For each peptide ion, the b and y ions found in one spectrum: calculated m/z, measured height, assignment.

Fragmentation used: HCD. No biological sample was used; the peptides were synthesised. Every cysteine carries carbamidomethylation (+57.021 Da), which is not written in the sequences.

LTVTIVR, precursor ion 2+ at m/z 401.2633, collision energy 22
175.119	2	y(1)
215.139	36	b(2)
244.663	1	y(4)++
274.187	4	y(2)
294.197	8	y(5)++
314.207	1	b(3)
344.721	2	y(6)++
387.271	11	y(3)
415.255	2	b(4)
488.319	50	y(4)
587.388	100	y(5)
688.435	37	y(6)

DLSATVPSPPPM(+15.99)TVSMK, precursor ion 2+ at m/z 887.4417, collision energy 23
147.113	2	y(1)
387.187	1	b(4)
488.235	6	b(5)
502.251	1	y(9)++
587.304	15	b(6)
594.294	4	y(11)++
643.828	3	y(12)++
1003.495	13	y(9)
1090.527	1	y(10)
1187.580	100	y(11)
1286.648	5	y(12)
1387.696	2	y(13)

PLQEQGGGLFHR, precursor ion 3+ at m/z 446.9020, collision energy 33
156.593	8	y(2)++
175.119	52	y(1)
211.144	32	b(2)
230.127	17	y(3)++
286.669	11	y(4)++
312.178	53	y(2)
315.180	13	y(5)++
339.203	32	b(3)
343.690	17	y(6)++
372.201	18	y(7)++
436.230	7	y(8)++
459.246	100	y(3)
468.245	28	b(4)
500.752	5	y(9)++
564.781	8	y(10)++
572.330	16	y(4)
596.304	4	b(5)
621.323	21	y(11)++
629.352	27	y(5)
653.325	2	b(6)
686.373	22	y(6)
743.395	49	y(7)
767.368	7	b(8)
871.453	12	y(8)
1000.496	12	y(9)